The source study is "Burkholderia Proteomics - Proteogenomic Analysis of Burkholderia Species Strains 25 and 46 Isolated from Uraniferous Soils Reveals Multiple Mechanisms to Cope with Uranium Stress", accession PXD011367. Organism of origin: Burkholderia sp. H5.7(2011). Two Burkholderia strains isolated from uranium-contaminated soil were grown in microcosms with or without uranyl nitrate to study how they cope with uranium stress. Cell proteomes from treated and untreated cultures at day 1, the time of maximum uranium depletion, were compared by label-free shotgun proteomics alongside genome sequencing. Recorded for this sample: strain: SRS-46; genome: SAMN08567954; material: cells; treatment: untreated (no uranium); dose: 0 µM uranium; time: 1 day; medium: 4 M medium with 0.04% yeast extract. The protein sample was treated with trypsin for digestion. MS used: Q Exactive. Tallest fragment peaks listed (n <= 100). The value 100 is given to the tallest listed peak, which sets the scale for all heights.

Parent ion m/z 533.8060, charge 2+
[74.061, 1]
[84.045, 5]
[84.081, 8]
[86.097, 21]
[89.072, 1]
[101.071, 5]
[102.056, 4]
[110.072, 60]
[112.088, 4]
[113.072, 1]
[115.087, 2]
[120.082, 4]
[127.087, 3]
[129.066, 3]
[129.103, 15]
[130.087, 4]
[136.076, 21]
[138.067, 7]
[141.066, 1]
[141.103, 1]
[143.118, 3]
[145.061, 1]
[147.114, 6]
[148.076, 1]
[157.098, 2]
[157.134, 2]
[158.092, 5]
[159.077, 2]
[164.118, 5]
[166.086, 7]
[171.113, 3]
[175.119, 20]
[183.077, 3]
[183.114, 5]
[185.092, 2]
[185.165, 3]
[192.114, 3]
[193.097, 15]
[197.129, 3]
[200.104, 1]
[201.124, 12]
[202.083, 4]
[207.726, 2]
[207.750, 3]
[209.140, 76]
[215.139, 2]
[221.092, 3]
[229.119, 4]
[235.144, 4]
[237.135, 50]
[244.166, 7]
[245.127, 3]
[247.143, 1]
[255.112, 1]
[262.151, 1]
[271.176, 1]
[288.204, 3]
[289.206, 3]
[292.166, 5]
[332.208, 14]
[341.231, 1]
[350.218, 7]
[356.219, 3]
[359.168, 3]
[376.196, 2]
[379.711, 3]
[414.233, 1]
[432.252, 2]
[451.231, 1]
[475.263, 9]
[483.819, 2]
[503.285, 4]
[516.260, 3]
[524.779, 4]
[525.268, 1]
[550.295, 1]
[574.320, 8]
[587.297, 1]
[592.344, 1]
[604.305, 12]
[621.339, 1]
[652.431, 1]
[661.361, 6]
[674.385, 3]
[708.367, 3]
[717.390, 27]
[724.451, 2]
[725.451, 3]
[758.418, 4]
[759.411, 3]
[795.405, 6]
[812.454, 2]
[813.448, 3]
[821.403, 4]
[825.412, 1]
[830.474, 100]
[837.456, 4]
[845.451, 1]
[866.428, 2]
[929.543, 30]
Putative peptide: HVILEVNSR [confident]
Modifications: none | Error: +4.1 ppm | Share of listed intensity explained: 64% | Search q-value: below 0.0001 | Observed mass: 1065.597 Da
Peak annotations: 830.47 y7 | 209.14 a2 | 110.07 imm H | 237.14 b2 | 929.54 y8 | 717.39 y6 | 86.10 imm L/I | 175.12 y1 | 332.21 b3-18 | 604.31 y5 | 201.12 EV-28 internal | 475.26 y4 | 350.22 b3 | 84.05 imm E-18 | 158.09 y1-17 | 102.06 imm E | 112.09 imm R-17 | 229.12 EV internal | 245.13 y2-17 | 359.17 y3-17 | 356.22 ILE internal | 813.45 y7-17 | 376.20 y3 | 262.15 y2 | 592.34 b5
Further peaks fit a co-eluting peptide: SGGASSAVFER, charge 2, m/z 534.26; its peaks: 145.06 b2 | 202.08 b3 | 451.23 y3 | 550.30 y4 | 621.34 y5 | 708.37 y6 | 795.41 y7